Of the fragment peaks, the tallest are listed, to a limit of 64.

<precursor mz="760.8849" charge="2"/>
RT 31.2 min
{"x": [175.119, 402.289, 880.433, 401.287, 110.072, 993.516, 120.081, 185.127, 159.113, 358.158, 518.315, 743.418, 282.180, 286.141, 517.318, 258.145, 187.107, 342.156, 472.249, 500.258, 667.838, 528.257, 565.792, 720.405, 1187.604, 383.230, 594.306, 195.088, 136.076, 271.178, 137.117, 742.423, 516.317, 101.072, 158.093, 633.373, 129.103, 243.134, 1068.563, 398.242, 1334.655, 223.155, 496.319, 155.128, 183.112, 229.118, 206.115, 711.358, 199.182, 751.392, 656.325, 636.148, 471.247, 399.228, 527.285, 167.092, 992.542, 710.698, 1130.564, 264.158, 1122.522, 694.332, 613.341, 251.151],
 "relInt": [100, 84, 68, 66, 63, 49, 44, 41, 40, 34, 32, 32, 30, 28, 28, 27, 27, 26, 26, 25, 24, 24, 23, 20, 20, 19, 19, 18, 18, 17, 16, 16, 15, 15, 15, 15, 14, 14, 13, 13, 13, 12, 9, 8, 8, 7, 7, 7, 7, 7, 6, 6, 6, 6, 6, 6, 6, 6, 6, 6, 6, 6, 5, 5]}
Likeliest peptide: SVFGHIC[Carbamidomethyl]SHLTPR[Label:13C(6)15N(4)]
Probability: 99%
Mods: carbamidomethylation on C7 and a heavy SILAC label on R13
Molecular formula: C60[13C]6H103N17[15N]4O18S
Calculated mass: 1519.7593 Da
Precursor mass error: -2.7 ppm
Explained intensity: 44%
Protein: Myb-binding protein 1A (MYBBP1A, Q9BQG0)
Species: Homo sapiens
Order taken from the database: S1-V2
Fragment assignments:
- 110.072: H immonium
- 120.081: F immonium
- 159.113: a2
- 185.127: y1
- 187.107: b2
- 282.180: y2
- 342.156: int(FGH)
- 383.230: y3
- 496.319: y4
- 500.258: a5
- 528.257: b5
- 565.792: y9(2+)
- 594.306: y10(2+)
- 633.373: y5
- 667.838: y11(2+)
- 720.405: y6
- 880.433: y7
- 993.516: y8
- 1130.564: y9
- 1187.604: y10
- 1334.655: y11

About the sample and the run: Biological source: Homo sapiens. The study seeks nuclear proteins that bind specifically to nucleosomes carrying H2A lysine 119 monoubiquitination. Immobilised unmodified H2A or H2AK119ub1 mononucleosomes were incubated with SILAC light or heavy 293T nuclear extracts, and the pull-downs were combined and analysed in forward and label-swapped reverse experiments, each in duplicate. Digestion was done with trypsin. The fragmentation method was HCD, and the measurements were made on Q Exactive.